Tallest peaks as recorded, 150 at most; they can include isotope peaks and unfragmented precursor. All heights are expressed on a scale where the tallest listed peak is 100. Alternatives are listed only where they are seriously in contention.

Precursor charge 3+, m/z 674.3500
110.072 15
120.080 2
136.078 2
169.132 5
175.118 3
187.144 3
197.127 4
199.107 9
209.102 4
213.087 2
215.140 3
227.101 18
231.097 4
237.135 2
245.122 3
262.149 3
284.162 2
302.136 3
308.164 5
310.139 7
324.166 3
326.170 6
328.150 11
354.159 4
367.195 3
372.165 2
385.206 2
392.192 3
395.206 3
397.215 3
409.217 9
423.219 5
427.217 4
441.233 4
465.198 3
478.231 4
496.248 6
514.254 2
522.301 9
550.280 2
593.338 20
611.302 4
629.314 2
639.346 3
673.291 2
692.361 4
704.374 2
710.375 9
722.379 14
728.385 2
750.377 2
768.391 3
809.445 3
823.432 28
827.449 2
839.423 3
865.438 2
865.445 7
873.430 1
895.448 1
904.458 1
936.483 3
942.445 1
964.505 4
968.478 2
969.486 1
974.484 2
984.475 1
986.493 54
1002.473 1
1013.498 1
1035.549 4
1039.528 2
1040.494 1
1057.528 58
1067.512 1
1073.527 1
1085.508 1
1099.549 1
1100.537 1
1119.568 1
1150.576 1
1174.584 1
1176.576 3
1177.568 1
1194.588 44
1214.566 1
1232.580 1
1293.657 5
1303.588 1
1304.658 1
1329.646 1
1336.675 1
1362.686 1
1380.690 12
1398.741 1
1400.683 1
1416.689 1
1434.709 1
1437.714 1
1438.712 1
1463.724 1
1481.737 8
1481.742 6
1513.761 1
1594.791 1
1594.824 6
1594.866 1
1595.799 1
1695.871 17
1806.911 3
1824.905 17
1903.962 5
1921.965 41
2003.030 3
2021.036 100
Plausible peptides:
#1 VPETLTSVHAYTEALFSR [99%]
PTMs: none | Elemental formula: C91H141N23O29 | Monoisotopic mass: 2020.0266 Da | Precursor mass error: +0.8 ppm | Explained intensity: 87% | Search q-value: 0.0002 | Precursor neutral mass: 2020.028 Da
Explained peaks: imm. H = 110.072; imm. F = 120.080; imm. Y = 136.078; a2 = 169.132; y1 = 175.118; internal TL-CO = 187.144; b2 = 197.127; internal PE-CO = 199.107; internal HA = 209.102; internal ET-H2O = 213.087; internal TL = 215.140; internal PE = 227.101; internal ET = 231.097; internal VH = 237.135; y2-NH3 = 245.122; y2 = 262.149; internal TEA = 302.136; b3-H2O = 308.164; internal PET-H2O = 310.139; internal SVH = 324.166; b3 = 326.170; internal PET = 328.150; internal HAY = 372.165; y3-NH3 = 392.192; internal SVHA = 395.206; y3 = 409.217; b4 = 427.217; internal PETL = 441.233; internal AYTE = 465.198; y4 = 522.301; y5 = 593.338; internal PETLTS = 629.314; y6-H2O = 704.374; b7-H2O = 710.375; y6 = 722.379; b7 = 728.385; b14++ = 750.377; b8-H2O = 809.445; y7 = 823.432; b8 = 827.449; y15-H2O++ = 839.423; y16-NH3++ = 904.458; b9 = 964.505; y8-H2O = 968.478; y8-H2O isotope = 969.486; y8 = 986.493; b10 = 1035.549; y9-H2O = 1039.528; y9-NH3 = 1040.494; y9 = 1057.528; y10-H2O = 1176.576; y10 = 1194.588; y11 = 1293.657; y12-H2O = 1362.686; y12 = 1380.690; y13-H2O = 1463.724; y13 = 1481.737; b15-H2O = 1594.791; y14 = 1594.824; b15-H2O isotope = 1595.799; y15 = 1695.871; y16-H2O = 1806.911; y16 = 1824.905; y17-H2O = 1903.962; y17 = 1921.965; prec = 2021.036

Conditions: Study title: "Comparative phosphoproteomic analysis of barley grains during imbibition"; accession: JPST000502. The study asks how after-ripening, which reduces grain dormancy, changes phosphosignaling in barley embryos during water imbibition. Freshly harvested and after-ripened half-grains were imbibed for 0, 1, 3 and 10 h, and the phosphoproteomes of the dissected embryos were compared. Recorded for this sample: organism: Hordeum vulgare; strain: Golden Promise; material: embryo; extract: phosphopeptide enrichment (HAMMOC, titania). Proteolysis was carried out with trypsin. For these measurements the instrument was TripleTOF 5600.